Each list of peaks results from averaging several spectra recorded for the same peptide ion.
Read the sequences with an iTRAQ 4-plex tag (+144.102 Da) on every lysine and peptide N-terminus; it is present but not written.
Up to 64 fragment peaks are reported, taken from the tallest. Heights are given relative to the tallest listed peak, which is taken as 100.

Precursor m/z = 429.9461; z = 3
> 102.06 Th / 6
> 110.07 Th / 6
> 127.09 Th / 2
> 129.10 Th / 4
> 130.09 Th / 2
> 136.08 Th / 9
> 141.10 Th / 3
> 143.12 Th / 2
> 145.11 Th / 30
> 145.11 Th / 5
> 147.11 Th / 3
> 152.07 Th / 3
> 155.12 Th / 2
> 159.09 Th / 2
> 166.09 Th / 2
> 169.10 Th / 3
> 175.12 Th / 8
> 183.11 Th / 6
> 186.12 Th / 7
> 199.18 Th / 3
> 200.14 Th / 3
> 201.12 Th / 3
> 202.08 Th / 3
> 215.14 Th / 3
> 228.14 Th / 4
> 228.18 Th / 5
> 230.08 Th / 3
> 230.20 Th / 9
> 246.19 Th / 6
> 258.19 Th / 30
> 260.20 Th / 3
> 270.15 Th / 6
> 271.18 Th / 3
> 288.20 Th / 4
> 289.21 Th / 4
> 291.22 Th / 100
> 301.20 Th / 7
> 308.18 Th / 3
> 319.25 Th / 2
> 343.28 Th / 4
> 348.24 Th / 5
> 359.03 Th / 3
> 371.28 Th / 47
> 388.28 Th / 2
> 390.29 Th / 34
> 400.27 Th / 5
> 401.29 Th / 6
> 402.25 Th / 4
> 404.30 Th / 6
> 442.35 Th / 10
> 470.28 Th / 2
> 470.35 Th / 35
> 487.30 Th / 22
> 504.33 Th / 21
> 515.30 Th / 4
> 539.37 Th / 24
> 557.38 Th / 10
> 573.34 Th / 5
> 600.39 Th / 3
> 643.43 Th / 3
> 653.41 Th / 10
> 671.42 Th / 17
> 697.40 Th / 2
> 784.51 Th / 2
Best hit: LLVSNLNVK (0.99)
Monoisotopic mass: 1286.8166 Da
Residues whose order the peaks leave open: none
Annotated peaks: 291.22 [y1], 390.29 [y2], 504.33 [y3], 258.19 [b1], 371.28 [b2], 470.35 [b3], 557.38 [b4], 671.42 [b5], 784.51 [b6], 487.30 [y3-NH3], 600.39 [y4-NH3], 539.37 [b4-H2O], 653.41 [b5-H2O], 230.20 [a1], 343.28 [a2], 442.35 [a3], 643.43 [a5], 200.14 [int NL-CO], 202.08 [int SN], 228.14 [int NL], 145.11 [intact tag]

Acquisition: The sample under study is from Plasmodium falciparum. Ion dissociation was performed by HCD.